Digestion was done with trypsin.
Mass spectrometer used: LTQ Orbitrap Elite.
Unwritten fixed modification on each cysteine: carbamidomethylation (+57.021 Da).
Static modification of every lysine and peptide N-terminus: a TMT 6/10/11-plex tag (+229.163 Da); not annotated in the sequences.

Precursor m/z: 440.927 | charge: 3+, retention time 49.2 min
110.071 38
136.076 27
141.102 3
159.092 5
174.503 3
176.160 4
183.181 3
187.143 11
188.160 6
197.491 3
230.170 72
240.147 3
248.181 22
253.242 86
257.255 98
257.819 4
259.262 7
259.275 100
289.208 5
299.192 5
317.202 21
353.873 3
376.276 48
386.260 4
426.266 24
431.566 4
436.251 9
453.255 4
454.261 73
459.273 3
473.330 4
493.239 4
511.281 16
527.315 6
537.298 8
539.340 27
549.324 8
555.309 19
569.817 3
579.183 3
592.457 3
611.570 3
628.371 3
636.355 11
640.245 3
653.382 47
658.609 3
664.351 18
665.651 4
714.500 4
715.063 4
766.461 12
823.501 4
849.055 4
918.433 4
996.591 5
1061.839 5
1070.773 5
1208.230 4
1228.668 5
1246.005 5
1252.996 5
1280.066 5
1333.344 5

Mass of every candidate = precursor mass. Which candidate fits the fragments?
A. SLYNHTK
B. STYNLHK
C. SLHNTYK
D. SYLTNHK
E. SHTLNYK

E; SHTLNYK. Matched b and y ions by option: 2 for A, 2 for B, 3 for C, 2 for D and 7 for E.

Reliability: secure
Matched peaks:
376.276: y1
539.340: y2
653.382: y3
766.461: y4
317.202: b1
454.261: b2
555.309: b3
636.355: y3-NH3
436.251: b2-H2O
537.298: b3-H2O
289.208: a1
426.266: a2
527.315: a3
110.071: imm H
136.076: imm Y
230.170: cleaved tag